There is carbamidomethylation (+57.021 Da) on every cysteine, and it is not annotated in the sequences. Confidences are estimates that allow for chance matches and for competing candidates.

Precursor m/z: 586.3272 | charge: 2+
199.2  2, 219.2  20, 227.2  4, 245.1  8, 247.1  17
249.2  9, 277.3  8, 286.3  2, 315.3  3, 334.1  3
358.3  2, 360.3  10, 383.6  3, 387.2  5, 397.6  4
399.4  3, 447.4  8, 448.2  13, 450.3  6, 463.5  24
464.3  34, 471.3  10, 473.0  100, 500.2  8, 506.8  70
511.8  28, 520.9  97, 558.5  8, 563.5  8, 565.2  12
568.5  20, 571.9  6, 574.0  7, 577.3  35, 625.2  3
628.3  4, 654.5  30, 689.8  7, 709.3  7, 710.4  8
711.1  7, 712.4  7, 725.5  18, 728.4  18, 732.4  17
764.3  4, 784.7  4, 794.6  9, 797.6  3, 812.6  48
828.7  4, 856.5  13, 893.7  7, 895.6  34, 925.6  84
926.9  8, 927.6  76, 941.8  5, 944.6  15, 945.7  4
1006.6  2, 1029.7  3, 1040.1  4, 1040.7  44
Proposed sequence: FVLSAGHGSALL
Reliability: 0.99
Could also be: none close
Mods: none
Calculated mass: 1170.6397 Da
Explained intensity: 53%
Protein's organism: Staphylococcus aureus
Specificity: one end was not made by the enzyme
Order not fixed by the main ion series: F1-V2, G6-H7, G8-S9
Identified fragments: a2 at 219.2, y2-H2O at 227.2, b2 at 247.1, b3 at 360.3, b4 at 447.4, y10(2+) at 463.5, b10(2+) at 464.3, b5-H2O at 500.2, b11(2+) at 520.9, precursor-H2O(2+) at 577.3, y7 at 654.5, b7 at 712.4, y8 at 725.5, y9-H2O at 794.6, y9 at 812.6, b9 at 856.5, y10 at 925.6, b10 at 927.6, y11-H2O at 1006.6, b11 at 1040.7

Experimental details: Sample from Staphylococcus aureus subsp. aureus str. Newman. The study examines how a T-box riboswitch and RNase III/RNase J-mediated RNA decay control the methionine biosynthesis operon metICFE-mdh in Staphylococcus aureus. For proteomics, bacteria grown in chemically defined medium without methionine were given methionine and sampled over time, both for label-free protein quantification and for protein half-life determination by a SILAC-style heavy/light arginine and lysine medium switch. Protease for the digest: trypsin. Fragment m/z values are accurate only to about 0.5.